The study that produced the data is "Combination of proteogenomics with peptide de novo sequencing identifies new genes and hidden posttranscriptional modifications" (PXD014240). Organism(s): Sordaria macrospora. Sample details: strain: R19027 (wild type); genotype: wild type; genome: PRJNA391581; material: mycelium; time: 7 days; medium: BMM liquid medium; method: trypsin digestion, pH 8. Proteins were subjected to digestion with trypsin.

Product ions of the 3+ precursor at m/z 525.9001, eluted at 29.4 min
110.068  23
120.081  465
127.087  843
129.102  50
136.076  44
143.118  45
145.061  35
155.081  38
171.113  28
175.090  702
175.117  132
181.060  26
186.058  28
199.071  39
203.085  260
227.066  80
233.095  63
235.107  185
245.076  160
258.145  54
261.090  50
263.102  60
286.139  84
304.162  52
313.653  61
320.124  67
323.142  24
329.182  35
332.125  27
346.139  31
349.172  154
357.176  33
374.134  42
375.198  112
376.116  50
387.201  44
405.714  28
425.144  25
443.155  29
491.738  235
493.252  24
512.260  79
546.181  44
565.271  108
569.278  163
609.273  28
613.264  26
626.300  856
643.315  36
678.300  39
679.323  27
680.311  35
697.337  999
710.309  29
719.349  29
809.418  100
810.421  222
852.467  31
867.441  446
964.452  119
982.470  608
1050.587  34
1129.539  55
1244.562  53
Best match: AMEDFN(deam)GLAGGHAER (prob. 99%)
Modified residues: deamidation on N6
Formula: C65H98N20O24S
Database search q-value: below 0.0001
Species: Sordaria macrospora
Measured neutral mass: 1574.678 Da
Order not shown by the fragments: A1-M2
Ion assignments: 120.081: Imm-F, 143.118: internal-GL-CO, 171.113: internal-GL, 175.090: a2, 175.117: y1, 203.085: b2, 227.066: internal-ED-H2O, 233.095: internal-ME-CO, 235.107: internal-DF-CO, 245.076: internal-ED, 261.090: internal-ME, 263.102: internal-DF, 286.139: internal-N(deam)GL, 304.162: y2, 313.653: y6++, 320.124: internal-FN(deam)G, 332.125: b3, 349.172: y7++, 357.176: internal-N(deam)GLA, 375.198: y3, 376.116: internal-MED, 405.714: y8++, 491.738: y10++, 512.260: y4, 565.271: y11++, 569.278: y5, 609.273: y6-NH3, 626.300: y6, 678.300: y13-H2O++, 679.323: y7-H2O, 680.311: y7-NH3, 697.337: y7, 810.421: y8, 867.441: y9, 964.452: y10-H2O, 982.470: y10, 1129.539: y11, 1244.562: y12